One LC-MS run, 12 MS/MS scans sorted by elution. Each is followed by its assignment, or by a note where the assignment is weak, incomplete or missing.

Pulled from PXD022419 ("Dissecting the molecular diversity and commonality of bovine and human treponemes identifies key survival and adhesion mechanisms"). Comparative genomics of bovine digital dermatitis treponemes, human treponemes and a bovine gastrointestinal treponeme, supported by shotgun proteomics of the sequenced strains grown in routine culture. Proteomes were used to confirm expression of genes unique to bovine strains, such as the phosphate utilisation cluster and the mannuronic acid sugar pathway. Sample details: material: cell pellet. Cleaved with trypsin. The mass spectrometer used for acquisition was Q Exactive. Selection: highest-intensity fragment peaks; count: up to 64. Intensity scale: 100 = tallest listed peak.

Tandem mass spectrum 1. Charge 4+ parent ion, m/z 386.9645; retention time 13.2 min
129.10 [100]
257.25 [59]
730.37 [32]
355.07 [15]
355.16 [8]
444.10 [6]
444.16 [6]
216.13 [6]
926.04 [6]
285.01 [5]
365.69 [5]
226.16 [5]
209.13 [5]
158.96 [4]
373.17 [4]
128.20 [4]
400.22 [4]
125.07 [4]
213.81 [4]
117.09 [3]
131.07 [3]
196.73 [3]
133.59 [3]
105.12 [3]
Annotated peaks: 129.10 (y1-18) | 209.13 (b2-17) | 226.16 (b2) | 365.69 (y6(2+)) | 400.22 (b4) | 730.37 (y6)
Proposed peptide: KPSSTVSKPEQTQK
Confidence: 60%
Close rivals: -

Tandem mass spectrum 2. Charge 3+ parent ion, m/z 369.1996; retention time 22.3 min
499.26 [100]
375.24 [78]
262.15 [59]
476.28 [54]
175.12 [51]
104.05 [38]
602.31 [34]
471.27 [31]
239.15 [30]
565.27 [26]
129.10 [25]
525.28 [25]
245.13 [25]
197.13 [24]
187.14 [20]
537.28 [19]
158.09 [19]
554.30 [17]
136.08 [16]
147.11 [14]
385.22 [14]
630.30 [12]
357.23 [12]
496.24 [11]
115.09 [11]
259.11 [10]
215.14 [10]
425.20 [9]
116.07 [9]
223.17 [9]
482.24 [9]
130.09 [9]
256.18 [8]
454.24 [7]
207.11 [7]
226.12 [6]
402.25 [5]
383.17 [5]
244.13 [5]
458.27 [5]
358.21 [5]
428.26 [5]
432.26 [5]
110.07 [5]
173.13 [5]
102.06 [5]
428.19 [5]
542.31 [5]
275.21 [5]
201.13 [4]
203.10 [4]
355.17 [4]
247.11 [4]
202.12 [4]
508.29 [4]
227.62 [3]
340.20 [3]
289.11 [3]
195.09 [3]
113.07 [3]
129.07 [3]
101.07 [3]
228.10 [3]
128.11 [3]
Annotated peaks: 102.06 (immonium E) | 104.05 (immonium M) | 158.09 (y1-17) | 173.13 (internal LS-28) | 175.12 (y1) | 187.14 (internal TL-28) | 197.13 (internal TL-18) | 201.13 (internal LS) | 215.14 (internal TL) | 239.15 (b2-17) | 245.13 (y2-17) | 256.18 (b2) | 262.15 (y2) | 357.23 (a3) | 358.21 (y3-17) | 375.24 (y3) | 385.22 (b3) | 458.27 (y4-18) | 471.27 (a4) | 476.28 (y4) | 482.24 (b4-17) | 499.26 (b4) | 602.31 (a5) | 630.30 (b5)
Proposed peptide: VRENMTLSR
Confidence: 99%
Close rivals: -
Error: +5.4 ppm
Share of listed intensity explained: 67%
Cleavages seen: 7 of 8
Protein: Elongation factor Ts (tsf, A0A0B7GS02)
Residues the ladder does not order: V1-R2

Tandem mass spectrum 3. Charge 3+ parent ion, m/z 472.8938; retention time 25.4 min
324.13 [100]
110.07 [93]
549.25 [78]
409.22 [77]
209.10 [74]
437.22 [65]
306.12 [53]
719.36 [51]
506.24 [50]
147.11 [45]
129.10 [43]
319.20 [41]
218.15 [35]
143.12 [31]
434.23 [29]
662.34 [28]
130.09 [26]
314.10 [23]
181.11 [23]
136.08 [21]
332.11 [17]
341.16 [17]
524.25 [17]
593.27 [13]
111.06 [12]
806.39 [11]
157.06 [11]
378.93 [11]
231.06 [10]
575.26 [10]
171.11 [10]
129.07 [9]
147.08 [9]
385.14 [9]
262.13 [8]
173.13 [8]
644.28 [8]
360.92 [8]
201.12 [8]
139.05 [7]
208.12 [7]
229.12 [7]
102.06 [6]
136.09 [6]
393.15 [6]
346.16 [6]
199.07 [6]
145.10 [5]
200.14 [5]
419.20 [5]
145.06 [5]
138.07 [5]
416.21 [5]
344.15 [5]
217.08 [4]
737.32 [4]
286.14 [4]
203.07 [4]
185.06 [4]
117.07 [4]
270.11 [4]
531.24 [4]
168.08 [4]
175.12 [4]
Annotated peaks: 110.07 (immonium H) | 117.07 (internal SG-28) | 129.10 (y1-18) | 130.09 (y1-17) | 143.12 (internal GL-28) | 145.06 (internal SG) | 147.11 (y1) | 171.11 (internal GL) | 181.11 (a2) | 199.07 (internal DT-18) | 200.14 (y2-18) | 201.12 (y2-17) | 203.07 (internal DD-28) | 209.10 (b2) | 217.08 (internal DT) | 218.15 (y2) | 229.12 (internal DI) | 231.06 (internal DD) | 286.14 (internal GLD) | 306.12 (b3-18) | 314.10 (internal DDT-18) | 319.20 (y3) | 324.13 (b3) | 332.11 (internal DDT) | 344.15 (internal LDD) | 409.22 (a4) | 416.21 (y4-18) | 419.20 (b4-18) | 434.23 (y4) | 437.22 (b4) | 506.24 (b5-18) | 524.25 (b5) | 531.24 (y5-18) | 549.25 (y5) | 593.27 (b6-18) | 662.34 (y6) | 719.36 (y7) | 737.32 (b8-18) | 806.39 (y8)
Proposed peptide: HADISSSGLDDTAK
Confidence: 99%
Close rivals: -
Error: +4.7 ppm
Share of listed intensity explained: 84%
Cleavages seen: 12 of 13
Residues the ladder does not order: H1-A2

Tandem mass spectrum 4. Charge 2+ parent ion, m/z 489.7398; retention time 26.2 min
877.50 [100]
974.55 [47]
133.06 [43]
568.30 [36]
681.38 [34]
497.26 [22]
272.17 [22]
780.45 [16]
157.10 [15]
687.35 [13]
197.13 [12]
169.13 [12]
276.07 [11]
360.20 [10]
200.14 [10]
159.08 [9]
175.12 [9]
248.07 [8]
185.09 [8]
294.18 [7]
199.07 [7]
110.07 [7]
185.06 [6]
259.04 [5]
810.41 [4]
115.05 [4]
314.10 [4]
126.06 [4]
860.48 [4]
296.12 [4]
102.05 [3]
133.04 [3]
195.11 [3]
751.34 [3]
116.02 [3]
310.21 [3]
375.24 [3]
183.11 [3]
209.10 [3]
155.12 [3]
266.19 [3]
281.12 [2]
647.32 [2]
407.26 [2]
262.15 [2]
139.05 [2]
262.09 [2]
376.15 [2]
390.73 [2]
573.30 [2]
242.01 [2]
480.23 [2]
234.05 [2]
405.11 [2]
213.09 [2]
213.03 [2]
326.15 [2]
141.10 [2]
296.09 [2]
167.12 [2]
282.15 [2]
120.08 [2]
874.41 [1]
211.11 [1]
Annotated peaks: 175.12 (y1) | 200.14 (a2) | 211.11 (b2-17) | 262.15 (y2) | 375.24 (y3) | 573.30 (y5-64) | 687.35 (y6-64) | 751.34 (y6)
Proposed peptide: NLNM(ox)DLSR
Confidence: 90%
Close rivals: -
Error: +5.1 ppm
Share of listed intensity explained: 8%
Cleavages seen: 4 of 7
Protein: Factor H binding protein B domain-containing protein (TPHV1_40117, A0A0B7GVB5)
Residues the ladder does not order: N1-L2, N3-D5

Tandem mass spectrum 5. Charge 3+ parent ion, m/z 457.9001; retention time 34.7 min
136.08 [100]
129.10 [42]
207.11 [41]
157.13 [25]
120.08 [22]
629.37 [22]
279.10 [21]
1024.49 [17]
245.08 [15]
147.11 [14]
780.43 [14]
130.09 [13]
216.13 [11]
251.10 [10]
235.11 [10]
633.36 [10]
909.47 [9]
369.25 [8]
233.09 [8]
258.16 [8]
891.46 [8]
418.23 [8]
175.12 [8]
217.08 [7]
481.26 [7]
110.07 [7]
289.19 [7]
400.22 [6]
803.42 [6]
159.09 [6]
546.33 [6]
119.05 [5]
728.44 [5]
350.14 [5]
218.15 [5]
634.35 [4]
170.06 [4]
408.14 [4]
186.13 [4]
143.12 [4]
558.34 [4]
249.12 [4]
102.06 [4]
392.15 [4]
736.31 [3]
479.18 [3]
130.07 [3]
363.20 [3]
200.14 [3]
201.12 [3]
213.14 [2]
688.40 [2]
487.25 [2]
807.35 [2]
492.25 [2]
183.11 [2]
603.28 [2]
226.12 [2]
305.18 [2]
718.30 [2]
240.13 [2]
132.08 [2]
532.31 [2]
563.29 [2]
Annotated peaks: 102.06 (immonium E) | 120.08 (immonium F) | 129.10 (y1-18) | 130.09 (y1-17) | 136.08 (immonium Y) | 147.11 (y1) | 157.13 (a2) | 200.14 (y2-18) | 201.12 (y2-17) | 207.11 (internal AY-28) | 216.13 (internal SK) | 217.08 (internal DE-28) | 218.15 (y2) | 235.11 (internal AY) | 245.08 (internal DE) | 251.10 (internal YD-28) | 279.10 (internal YD) | 289.19 (y3) | 350.14 (internal AYD) | 363.20 (internal FSK) | 392.15 (internal DEF) | 400.22 (y4-18) | 408.14 (internal YDE) | 418.23 (y4) | 479.18 (internal AYDE) | 492.25 (internal EFSK) | 546.33 (y5) | 633.36 (y6) | 780.43 (y7) | 891.46 (y8-18) | 909.47 (y8) | 1024.49 (y9)
Proposed peptide: IAYDEFSKEAAK
Confidence: 99%
Close rivals: -
Error: +4.9 ppm
Share of listed intensity explained: 75%
Cleavages seen: 9 of 11
Residues the ladder does not order: I1-Y3
Probably co-isolated: IDGVNLGTK/2 at m/z 458.76, with 305.18 (y3) | 532.31 (y5) | 688.40 (y7) | 803.42 (y8)

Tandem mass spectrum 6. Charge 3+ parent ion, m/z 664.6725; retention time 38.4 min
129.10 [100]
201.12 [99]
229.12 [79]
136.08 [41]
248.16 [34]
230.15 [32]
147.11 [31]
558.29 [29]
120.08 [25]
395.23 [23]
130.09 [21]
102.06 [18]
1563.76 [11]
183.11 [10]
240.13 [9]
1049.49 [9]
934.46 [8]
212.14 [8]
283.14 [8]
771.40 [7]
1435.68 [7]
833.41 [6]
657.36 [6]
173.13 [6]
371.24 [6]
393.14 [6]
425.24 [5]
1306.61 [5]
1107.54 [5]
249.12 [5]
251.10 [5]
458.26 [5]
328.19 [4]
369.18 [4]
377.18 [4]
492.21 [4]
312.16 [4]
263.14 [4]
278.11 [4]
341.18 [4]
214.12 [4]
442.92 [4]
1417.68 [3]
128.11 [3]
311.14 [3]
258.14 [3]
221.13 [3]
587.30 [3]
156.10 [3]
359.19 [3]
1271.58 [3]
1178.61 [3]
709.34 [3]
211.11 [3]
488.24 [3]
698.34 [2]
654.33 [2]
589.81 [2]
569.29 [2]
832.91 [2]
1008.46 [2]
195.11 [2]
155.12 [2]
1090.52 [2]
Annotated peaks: 102.06 (immonium E) | 120.08 (immonium F) | 129.10 (y1-18) | 130.09 (y1-17) | 136.08 (immonium Y) | 147.11 (y1) | 201.12 (a2) | 211.11 (b2-18) | 214.12 (internal NV) | 221.13 (internal FT-28) | 229.12 (b2) | 230.15 (y2-18) | 240.13 (internal KE-18) | 248.16 (y2) | 249.12 (internal FT) | 258.14 (internal KE) | 263.14 (internal VY) | 278.11 (internal YN) | 283.14 (internal YF-28) | 311.14 (internal YF) | 328.19 (b3) | 341.18 (internal TKE-18) | 359.19 (internal TKE) | 377.18 (internal YNV) | 393.14 (internal DYN) | 395.23 (y3) | 458.26 (internal EVTK) | 488.24 (internal TKEE) | 492.21 (internal DYNV) | 558.29 (y4) | 657.36 (y5) | 709.34 (b12-17(2+)) | 771.40 (y6) | 832.91 (y13(2+)) | 934.46 (y7) | 1049.49 (y8) | 1417.68 (b12-17) | 1435.68 (y11) | 1563.76 (y12)
Proposed peptide: VEVTKEEKDYNVYFTK
Confidence: 99%
Close rivals: -
Error: +3.5 ppm
Share of listed intensity explained: 87%
Cleavages seen: 12 of 15
Protein: Selenium metabolism protein YedF (yedF, A0A0B7GUF4)
Residues the ladder does not order: V1-E2, E6-K8

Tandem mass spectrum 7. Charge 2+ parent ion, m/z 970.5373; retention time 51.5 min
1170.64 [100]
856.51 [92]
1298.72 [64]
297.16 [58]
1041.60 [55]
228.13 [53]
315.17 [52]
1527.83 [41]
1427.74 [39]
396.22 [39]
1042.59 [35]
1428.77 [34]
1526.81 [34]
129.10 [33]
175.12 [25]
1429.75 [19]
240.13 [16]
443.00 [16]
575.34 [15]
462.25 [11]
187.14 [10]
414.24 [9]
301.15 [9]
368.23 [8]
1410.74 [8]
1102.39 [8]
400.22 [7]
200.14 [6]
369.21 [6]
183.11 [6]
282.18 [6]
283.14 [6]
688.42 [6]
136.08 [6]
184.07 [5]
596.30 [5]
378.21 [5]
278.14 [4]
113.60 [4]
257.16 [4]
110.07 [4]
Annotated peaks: 175.12 (y1) | 200.14 (a2) | 228.13 (b2) | 257.16 (y2-17) | 282.18 (internal PAI) | 283.14 (internal ANP) | 297.16 (b3-18) | 301.15 (internal NSV) | 315.17 (b3) | 396.22 (b4-18) | 400.22 (internal NSVV) | 414.24 (b4) | 462.25 (y4) | 575.34 (y5) | 688.42 (y6) | 856.51 (y8) | 1041.60 (y10) | 1170.64 (y11) | 1298.72 (y12) | 1410.74 (y13-17)
Proposed peptide: LNSVVEKEANPAILGMVR
Confidence: 99%
Close rivals: -
Error: +2.0 ppm
Share of listed intensity explained: 65%
Cleavages seen: 11 of 17
Protein: Large ribosomal subunit protein uL30 (rpmD, A0A0B7GX54)
Residues the ladder does not order: L1-N2, V5-E6, A9-N10, P11-A12, G15-V17

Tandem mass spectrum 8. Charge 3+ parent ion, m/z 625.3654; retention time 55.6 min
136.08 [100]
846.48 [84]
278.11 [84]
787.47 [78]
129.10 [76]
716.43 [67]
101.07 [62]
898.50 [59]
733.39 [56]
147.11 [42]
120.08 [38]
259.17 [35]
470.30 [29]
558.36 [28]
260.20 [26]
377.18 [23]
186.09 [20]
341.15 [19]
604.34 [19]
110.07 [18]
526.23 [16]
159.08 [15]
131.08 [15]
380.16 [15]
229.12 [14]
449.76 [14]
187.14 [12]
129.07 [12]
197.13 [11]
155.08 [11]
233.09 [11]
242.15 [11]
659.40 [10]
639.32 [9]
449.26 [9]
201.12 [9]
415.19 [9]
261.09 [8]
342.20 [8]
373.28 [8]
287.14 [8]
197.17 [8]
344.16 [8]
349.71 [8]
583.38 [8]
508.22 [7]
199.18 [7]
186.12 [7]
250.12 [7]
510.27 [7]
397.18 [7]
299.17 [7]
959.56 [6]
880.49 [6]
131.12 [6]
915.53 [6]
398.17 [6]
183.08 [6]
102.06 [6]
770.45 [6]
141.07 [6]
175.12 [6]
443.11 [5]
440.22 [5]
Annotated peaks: 101.07 (immonium Q) | 102.06 (immonium E) | 129.07 (internal AG) | 129.10 (y1-18) | 131.08 (internal GT-28) | 136.08 (immonium Y) | 141.07 (internal GT-18) | 147.11 (y1) | 159.08 (internal GT) | 186.09 (internal GQ) | 187.14 (y3(2+)) | 201.12 (internal VE-28) | 229.12 (internal VE) | 242.15 (internal IQ) | 250.12 (a2) | 260.20 (y2) | 261.09 (b2-17) | 278.11 (b2) | 287.14 (internal TGQ) | 299.17 (internal GQL) | 342.20 (internal VEL) | 344.16 (internal GTGQ) | 349.71 (y7-18(2+)) | 373.28 (y3) | 377.18 (b3) | 449.26 (y9-18(2+)) | 470.30 (internal KVEL) | 558.36 (y5) | 604.34 (b5) | 659.40 (y6) | 716.43 (y7) | 733.39 (b6) | 770.45 (y8-17) | 787.47 (y8) | 846.48 (b7) | 898.50 (y9-17) | 915.53 (y9) | 959.56 (b8)
Proposed peptide: YNVKVELIQAGTGQLLK
Confidence: 99%
Close rivals: -
Error: +3.8 ppm
Share of listed intensity explained: 78%
Cleavages seen: 13 of 16
Protein: ABC transporter, solute-binding protein (FUT82_08720, A0A0B7GSH4)
Residues the ladder does not order: Y1-N2, K4-V5, G13-Q14

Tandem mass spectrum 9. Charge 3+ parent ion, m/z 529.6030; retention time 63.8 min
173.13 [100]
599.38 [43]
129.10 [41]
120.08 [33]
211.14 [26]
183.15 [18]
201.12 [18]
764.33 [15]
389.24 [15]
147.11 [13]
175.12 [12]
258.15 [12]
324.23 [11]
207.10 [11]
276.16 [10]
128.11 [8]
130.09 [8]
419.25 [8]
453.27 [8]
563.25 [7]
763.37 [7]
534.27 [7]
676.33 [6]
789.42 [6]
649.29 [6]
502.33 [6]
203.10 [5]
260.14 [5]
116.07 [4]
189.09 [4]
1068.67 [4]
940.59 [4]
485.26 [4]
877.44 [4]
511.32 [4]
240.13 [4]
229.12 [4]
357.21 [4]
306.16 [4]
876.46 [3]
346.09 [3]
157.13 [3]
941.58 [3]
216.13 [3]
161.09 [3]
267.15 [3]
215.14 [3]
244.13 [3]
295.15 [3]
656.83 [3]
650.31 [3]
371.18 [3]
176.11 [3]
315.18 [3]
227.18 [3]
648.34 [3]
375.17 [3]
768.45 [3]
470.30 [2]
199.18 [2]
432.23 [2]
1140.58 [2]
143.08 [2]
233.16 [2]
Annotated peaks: 120.08 (immonium F) | 175.12 (y1) | 216.13 (b2) | 306.16 (y2) | 419.25 (y3) | 534.27 (y4) | 649.29 (y5) | 764.33 (y6)
Proposed peptide: SKFFLSLDDDLMR
Confidence: 99%
Close rivals: -
Error: +3.9 ppm
Share of listed intensity explained: 15%
Cleavages seen: 7 of 12
Residues the ladder does not order: S1-K2, F3-L7
Probably co-isolated: SISTMKDLLPLLEK/3 at m/z 529.98, with 147.11 (y1) | 201.12 (b2) | 276.16 (y2) | 389.24 (y3) | 502.33 (y4) | 599.38 (y5) | 648.34 (b6) | 763.37 (b7) | 876.46 (b8) | 1068.67 (y9)

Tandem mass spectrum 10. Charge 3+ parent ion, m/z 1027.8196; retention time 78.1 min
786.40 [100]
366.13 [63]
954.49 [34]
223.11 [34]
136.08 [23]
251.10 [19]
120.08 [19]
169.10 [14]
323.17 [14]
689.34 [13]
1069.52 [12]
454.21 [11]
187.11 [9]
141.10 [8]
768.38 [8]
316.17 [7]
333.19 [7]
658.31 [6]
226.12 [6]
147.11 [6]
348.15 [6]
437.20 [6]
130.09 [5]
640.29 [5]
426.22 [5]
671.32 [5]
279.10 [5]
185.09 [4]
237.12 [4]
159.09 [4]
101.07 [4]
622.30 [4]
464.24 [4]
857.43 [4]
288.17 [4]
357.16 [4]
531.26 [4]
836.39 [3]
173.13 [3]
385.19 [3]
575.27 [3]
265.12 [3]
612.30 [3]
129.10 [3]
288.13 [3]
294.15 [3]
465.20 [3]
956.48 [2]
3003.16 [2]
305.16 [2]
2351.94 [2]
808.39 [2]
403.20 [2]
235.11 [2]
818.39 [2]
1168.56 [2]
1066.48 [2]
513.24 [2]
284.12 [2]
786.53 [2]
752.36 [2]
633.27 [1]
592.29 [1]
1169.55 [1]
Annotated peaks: 101.07 (immonium Q) | 120.08 (immonium F) | 129.10 (y1-18) | 130.09 (y1-17) | 136.08 (immonium Y) | 141.10 (internal PA-28) | 147.11 (y1) | 159.09 (immonium W) | 169.10 (internal PA) | 223.11 (a2) | 226.12 (internal PQ) | 235.11 (internal FS) | 237.12 (internal TY-28) | 251.10 (b2) | 265.12 (internal TY) | 279.10 (internal YD) | 284.12 (internal DPA) | 288.13 (y4-17(2+)) | 316.17 (y2-17) | 323.17 (internal PPQ) | 333.19 (y2) | 357.16 (internal PQM) | 366.13 (b3) | 385.19 (y6-17(2+)) | 403.20 (internal PAFS) | 437.20 (a4) | 454.21 (internal PPQM) | 464.24 (y3) | 465.20 (b4) | 531.26 (internal PAFSQ) | 575.27 (y4-17) | 592.29 (y4) | 622.30 (internal PAPPQM) | 640.29 (internal PPQMW) | 689.34 (y5) | 786.40 (y6) | 857.43 (y7) | 954.49 (y8) | 1069.52 (y9)
Proposed peptide: SYDVPAFSQGTFFTTYTVDPAPPQMWK
Confidence: 99%
Close rivals: -
Error: +3.4 ppm
Share of listed intensity explained: 85%
Cleavages seen: 12 of 26
Residues the ladder does not order: S1-Y2, P5-V18

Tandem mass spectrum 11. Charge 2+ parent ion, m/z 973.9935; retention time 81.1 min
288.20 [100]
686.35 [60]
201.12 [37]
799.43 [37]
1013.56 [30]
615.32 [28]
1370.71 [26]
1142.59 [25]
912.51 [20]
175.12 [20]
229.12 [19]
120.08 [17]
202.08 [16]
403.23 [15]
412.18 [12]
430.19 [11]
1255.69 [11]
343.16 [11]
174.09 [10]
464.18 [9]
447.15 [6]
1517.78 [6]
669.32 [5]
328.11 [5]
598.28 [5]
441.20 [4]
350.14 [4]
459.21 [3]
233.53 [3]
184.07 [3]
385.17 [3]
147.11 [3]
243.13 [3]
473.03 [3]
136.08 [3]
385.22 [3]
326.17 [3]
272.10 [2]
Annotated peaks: 120.08 (immonium F) | 174.09 (internal NS-28) | 175.12 (y1) | 184.07 (internal NS-18) | 201.12 (a2) | 202.08 (internal NS) | 229.12 (b2) | 243.13 (internal LE) | 288.20 (y2) | 328.11 (internal PDD) | 343.16 (b3) | 350.14 (internal SFD) | 385.22 (y3-18) | 403.23 (y3) | 412.18 (b4-18) | 430.19 (b4) | 441.20 (internal PDDL) | 459.21 (internal DLET) | 464.18 (internal NSFD) | 598.28 (y5-17) | 615.32 (y5) | 669.32 (y6-17) | 686.35 (y6) | 799.43 (y7) | 912.51 (y8) | 1013.56 (y9) | 1255.69 (y11) | 1370.71 (y12) | 1517.78 (y13)
Proposed peptide: DINSFDLETLIAPDDLR
Confidence: 99%
Close rivals: -
Error: +4.7 ppm
Share of listed intensity explained: 91%
Cleavages seen: 13 of 16
Residues the ladder does not order: D1-I2, L7-E8, P13-D14

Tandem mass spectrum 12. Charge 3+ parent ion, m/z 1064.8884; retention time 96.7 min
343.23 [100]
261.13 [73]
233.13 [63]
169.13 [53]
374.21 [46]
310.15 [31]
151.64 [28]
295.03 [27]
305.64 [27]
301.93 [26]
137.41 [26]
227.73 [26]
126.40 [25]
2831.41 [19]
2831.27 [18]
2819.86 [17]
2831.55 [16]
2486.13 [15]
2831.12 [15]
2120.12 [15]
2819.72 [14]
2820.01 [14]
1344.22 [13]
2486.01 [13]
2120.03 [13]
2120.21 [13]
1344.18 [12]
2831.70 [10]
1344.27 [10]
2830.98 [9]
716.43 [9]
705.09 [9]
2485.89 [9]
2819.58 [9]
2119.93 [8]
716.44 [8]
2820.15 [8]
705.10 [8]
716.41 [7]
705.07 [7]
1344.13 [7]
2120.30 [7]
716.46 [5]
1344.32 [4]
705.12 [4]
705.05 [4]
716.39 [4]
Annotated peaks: 233.13 (a2) | 261.13 (b2) | 343.23 (y3) | 374.21 (b3) | 716.43 (y6)
Proposed peptide: M(ox)LLEDYSQDVLMLM(ox)LHASALGLPYLPVK
Confidence: 35%
Close rivals: M(ox)LLEDYSQDVLM(ox)LMLHASALGLPYLPVK (prob. 20%)